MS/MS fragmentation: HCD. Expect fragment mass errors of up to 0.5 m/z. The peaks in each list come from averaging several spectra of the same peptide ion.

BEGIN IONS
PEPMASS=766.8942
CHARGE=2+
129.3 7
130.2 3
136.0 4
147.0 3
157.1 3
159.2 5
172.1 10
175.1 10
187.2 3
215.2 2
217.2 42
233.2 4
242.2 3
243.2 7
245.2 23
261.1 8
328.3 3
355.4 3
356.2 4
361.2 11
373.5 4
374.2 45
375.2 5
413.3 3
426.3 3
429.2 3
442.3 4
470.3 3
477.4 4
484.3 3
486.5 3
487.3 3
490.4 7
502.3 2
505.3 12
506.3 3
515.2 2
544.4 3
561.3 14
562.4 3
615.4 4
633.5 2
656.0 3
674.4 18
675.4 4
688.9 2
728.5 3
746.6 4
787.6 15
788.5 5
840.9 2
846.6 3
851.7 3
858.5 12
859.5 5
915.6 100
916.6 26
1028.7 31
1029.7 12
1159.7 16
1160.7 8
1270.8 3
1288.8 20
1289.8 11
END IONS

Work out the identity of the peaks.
{"175.1": "y1+ +R", "361.2": "y3+ +GE", "490.4": "y4+ +E", "561.3": "y5+ +A", "674.4": "y6+ +L", "787.6": "y7+ +L", "858.5": "y8+ +A", "915.6": "y9+ +G", "1028.7": "y10+ +I", "1159.7": "y11+ +M", "1288.8": "y12+ +E", "245.2": "b2+ +MI", "374.2": "b3+ +E", "505.3": "b4+ +M", "675.4": "b6+ +IG", "746.6": "b7+ +A", "859.5": "b8+ +L", "157.1": "y1-H2O+", "1270.8": "y12-H2O+", "356.2": "b3-H2O+", "487.3": "b4-H2O+", "728.5": "b7-H2O+", "217.2": "a2+", "477.4": "a4+", "375.2": "b3+ isotope", "506.3": "b4+ isotope", "562.4": "y5+ isotope", "788.5": "y7+ isotope", "916.6": "y9+ isotope", "1029.7": "y10+ isotope", "1160.7": "y11+ isotope", "1289.8": "y12+ isotope"}

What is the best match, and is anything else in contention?
MIEMIGALLAEGER
Match probability: 99%

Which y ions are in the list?
y1, y3, y4, y5, y6, y7, y8, y9, y10, y11 and y12.

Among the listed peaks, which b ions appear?
b2, b3, b4, b6, b7 and b8.